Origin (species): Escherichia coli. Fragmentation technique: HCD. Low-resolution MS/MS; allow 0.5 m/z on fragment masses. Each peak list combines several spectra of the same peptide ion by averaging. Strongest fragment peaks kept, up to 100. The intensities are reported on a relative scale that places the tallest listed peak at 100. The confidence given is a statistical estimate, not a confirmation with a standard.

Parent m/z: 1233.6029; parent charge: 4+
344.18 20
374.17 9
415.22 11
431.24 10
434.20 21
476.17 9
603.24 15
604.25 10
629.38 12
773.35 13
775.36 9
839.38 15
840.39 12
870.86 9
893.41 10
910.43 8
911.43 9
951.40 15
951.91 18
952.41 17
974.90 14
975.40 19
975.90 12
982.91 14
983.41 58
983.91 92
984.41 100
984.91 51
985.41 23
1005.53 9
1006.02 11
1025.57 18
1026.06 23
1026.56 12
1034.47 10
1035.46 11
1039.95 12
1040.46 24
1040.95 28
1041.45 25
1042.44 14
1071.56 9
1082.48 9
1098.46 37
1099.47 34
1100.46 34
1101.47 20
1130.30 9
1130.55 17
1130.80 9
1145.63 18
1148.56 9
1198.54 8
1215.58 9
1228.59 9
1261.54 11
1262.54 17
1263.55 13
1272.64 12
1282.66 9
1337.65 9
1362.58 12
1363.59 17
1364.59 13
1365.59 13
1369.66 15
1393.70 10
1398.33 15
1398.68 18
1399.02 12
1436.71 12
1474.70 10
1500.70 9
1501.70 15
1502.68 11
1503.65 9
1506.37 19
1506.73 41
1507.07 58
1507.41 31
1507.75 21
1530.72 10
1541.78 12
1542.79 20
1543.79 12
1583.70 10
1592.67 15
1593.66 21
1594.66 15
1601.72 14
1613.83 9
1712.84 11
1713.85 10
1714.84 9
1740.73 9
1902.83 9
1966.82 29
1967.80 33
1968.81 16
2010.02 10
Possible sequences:
* ETIAPDLSDEELADLFYSHLESENYPGALTVTQHTINTSPPFLR (0.90)
Molecular formula: C220H332N54O75
Calculated mass: 4930.3825 Da
Bonds covered: 12 of 43
Fragment assignments: [(629.38, "y5"), (1145.63, "y10"), (1282.66, "y11"), (1025.57, "y19++"), (1228.59, "y22++"), (1272.64, "y23++"), (1398.33, "y37+++"), (1506.73, "y40+++"), (344.18, "b3"), (415.22, "b4"), (1071.56, "b10"), (2010.02, "b18"), (1130.55, "b20++"), (1393.70, "y12-NH3 or y25++"), (1601.72, "y43+++ or b29-H2O++")]